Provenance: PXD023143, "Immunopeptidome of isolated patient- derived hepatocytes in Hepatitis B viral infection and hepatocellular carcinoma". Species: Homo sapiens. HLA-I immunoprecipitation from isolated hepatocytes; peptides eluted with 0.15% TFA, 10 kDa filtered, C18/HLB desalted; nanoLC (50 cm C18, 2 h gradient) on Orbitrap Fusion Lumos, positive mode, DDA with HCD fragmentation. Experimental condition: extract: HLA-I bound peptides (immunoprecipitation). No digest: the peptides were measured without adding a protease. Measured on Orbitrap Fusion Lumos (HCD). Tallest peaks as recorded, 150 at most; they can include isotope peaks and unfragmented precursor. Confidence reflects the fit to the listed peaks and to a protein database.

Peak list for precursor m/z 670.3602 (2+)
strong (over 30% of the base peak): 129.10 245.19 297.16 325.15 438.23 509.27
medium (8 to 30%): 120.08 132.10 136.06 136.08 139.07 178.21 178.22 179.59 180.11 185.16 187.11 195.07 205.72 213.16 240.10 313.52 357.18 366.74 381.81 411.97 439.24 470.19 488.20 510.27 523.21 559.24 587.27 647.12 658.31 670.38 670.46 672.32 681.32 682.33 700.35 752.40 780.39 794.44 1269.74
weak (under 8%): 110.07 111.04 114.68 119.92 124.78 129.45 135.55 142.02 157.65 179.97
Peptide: [-17.0265]-QGGVLAGDVTDVLL
Match confidence: 99%
Theoretical neutral mass: 1338.7031 Da | Backbone bonds with an ion: 7 of 13 | From protein: Stress-70 protein, mitochondrial (HSPA9, P38646) | Residues: 424-437 | Neutral mass: 1338.706 Da | Order taken from the database: Q1-V4, G7-D8, T10-V12
Matched peaks:
mz,ion
325.15,b4
297.16,a4
438.23,b5
509.27,b6
245.19,y2
780.39,b9
681.32,b8
510.27,b6 isotope
132.10,y1
682.33,b8 isotope
357.18,int. LAGD
439.24,b5 isotope
752.40,a9